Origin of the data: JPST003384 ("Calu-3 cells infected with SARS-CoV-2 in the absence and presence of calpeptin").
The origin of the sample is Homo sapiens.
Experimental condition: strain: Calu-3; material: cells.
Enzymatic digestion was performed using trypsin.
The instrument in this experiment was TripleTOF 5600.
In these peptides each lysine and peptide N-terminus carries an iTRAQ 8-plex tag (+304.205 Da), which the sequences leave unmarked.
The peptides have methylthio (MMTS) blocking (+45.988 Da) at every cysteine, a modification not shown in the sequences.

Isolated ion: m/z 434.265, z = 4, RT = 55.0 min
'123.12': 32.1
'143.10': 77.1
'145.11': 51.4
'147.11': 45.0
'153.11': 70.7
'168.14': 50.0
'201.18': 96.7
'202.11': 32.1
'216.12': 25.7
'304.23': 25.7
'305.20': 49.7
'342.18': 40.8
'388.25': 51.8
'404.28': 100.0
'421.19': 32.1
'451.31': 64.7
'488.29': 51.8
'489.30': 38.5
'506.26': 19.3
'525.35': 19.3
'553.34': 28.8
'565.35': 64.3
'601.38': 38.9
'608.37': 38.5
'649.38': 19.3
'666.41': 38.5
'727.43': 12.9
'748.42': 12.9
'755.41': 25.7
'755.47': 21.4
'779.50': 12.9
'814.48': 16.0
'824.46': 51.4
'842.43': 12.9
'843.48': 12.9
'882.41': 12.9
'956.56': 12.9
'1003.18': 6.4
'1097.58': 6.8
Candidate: VFGFSLITNK
Est. probability: 0.90
Runners-up: n/a
Modifications: only the fixed ones
Monoisotopic mass: 1733.0337 Da
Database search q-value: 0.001
Protein match: Purine nucleoside phosphorylase (PNP, P00491)
Taxon: Homo sapiens
Observed mass: 1733.031 Da
Order not fixed by the main ion series: F2-G3, F4-L6, T8-K10
Ion assignments:
404.28,b1
608.37,b3
649.38,y3-NH3
666.41,y3
779.50,y4
824.46,b5-H2O